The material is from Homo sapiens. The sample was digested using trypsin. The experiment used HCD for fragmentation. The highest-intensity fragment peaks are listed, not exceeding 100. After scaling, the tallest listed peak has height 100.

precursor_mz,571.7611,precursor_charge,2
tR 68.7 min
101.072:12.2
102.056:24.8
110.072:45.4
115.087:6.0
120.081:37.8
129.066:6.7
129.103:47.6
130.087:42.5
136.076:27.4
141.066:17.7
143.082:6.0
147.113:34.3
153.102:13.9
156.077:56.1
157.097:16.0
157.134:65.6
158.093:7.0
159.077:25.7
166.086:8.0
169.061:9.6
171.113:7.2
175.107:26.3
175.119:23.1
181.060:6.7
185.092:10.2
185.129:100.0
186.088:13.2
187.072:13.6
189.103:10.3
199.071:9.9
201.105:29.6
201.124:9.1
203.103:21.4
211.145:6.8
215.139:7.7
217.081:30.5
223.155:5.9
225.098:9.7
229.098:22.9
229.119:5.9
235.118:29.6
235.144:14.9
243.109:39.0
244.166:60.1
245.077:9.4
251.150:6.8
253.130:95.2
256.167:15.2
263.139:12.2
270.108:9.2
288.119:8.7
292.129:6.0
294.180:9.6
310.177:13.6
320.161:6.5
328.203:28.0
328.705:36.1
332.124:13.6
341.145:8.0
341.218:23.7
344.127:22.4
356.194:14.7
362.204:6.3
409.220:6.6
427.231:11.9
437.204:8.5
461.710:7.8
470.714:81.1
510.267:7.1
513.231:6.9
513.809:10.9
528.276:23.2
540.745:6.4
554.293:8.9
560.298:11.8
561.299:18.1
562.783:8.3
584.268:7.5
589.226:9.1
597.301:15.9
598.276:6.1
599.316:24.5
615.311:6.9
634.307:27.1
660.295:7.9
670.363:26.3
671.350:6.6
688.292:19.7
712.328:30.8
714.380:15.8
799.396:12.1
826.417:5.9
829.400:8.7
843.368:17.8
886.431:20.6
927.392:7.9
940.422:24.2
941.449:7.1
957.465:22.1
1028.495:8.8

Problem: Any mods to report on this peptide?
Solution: Nope.

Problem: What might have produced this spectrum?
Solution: TTPMDSTGVPH
How sure: secure

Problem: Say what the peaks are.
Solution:
ion	m/z
y1	156.08
y2	253.13
y4	409.22
y5	510.27
y6	597.30
y7	712.33
y8	843.37
y9	940.42
y9^2+	470.71
b2	203.10
y2-H2O	235.12
y9-H2O^2+	461.71
b2-H2O	185.09
a2	175.11
int(PMD)	344.13
int(PMDSTG)	589.23
immonium H	110.07